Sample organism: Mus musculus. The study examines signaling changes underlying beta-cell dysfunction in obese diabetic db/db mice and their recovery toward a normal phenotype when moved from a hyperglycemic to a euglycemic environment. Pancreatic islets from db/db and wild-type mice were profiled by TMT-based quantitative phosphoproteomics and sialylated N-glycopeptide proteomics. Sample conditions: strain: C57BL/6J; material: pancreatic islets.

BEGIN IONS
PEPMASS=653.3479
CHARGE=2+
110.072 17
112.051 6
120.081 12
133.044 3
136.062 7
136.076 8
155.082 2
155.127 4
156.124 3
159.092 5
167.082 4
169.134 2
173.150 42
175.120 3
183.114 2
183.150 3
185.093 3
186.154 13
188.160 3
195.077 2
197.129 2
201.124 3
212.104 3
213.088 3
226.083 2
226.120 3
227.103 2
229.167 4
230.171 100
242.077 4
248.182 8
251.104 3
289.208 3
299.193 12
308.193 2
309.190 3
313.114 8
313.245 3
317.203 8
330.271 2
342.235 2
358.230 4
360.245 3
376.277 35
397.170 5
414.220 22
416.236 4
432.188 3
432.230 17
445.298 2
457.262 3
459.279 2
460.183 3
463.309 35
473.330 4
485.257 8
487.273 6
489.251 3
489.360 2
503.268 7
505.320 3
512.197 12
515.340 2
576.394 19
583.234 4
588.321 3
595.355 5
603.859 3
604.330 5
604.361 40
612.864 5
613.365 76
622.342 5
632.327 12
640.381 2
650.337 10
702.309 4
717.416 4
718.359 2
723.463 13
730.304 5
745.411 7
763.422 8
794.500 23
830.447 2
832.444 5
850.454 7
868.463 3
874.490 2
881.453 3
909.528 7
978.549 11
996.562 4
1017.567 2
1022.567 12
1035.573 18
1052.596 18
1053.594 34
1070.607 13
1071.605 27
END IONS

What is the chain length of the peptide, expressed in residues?
It contains 7 residues.

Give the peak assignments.
376.277: y1
463.309: y2
576.394: y3
723.463: y4
794.500: y5
909.528: y6
397.170: b1
512.197: b2
583.234: b3
730.304: b4
445.298: y2-H2O
414.220: b2-H3PO4
485.257: b3-H3PO4
632.327: b4-H3PO4
745.411: b5-H3PO4
832.444: b6-H3PO4
702.309: a4
604.361: precursor-H3PO4++
120.081: F immonium
230.171: intact tag

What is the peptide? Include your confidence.
[TMT6plex]-S[Phospho]DAFLSK[TMT6plex]
Estimated confidence: 0.99
Not ruled out: none close

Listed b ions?
b1, b2, b3 and b4.